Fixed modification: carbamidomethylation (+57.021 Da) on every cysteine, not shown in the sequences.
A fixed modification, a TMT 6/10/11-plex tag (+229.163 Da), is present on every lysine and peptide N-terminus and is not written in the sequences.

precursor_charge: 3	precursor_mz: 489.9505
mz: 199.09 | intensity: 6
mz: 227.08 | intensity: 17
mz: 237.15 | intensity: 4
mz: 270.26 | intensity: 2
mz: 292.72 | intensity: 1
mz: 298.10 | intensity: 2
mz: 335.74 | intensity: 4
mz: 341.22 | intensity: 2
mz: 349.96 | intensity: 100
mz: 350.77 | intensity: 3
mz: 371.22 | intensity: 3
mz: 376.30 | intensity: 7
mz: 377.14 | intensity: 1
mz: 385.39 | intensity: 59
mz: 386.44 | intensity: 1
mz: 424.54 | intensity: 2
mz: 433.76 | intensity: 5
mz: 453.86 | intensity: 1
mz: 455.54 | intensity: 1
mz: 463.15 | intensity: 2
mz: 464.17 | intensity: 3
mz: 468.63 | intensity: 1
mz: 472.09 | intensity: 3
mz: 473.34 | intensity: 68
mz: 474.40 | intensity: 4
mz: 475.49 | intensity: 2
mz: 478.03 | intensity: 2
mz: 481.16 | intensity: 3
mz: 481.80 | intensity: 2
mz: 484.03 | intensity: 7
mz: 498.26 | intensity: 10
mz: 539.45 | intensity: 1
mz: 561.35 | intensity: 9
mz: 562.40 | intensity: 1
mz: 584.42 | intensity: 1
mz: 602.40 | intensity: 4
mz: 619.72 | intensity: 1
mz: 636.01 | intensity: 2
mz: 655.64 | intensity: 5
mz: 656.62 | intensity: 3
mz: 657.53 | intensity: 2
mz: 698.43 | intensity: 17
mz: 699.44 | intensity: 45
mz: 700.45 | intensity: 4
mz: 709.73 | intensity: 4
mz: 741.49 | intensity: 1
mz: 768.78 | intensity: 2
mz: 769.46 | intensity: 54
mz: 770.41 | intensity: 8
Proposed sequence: PSFHAPEPK - 0.99
Modified residues: only the fixed ones; Elemental formula: C63[13C]8H108N14[15N]2O17; Calculated monoisotopic mass: 1466.8287 Da; Mass error: +0.6 ppm; Matched intensity: 79%; Bonds covered: 6 of 8; Observed mass: 1466.830 Da; Residues the ladder does not order: P1-F3
What each peak is:
mz,ion
237.15,y2++
349.96,b4++
376.30,y1
377.14,y1 13C
385.39,b5++
433.76,b6++
473.34,y2
474.40,y2 13C
498.26,b7++
561.35,b3
562.40,b3 13C
602.40,y3
698.43,b4
699.44,y4
700.45,y4 13C
769.46,b5

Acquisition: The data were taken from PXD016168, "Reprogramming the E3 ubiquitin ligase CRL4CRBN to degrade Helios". Taxon: Homo sapiens. Digestion: trypsin. Instrument: Orbitrap Fusion Lumos, CID. Expect fragment mass errors of up to 0.5 m/z.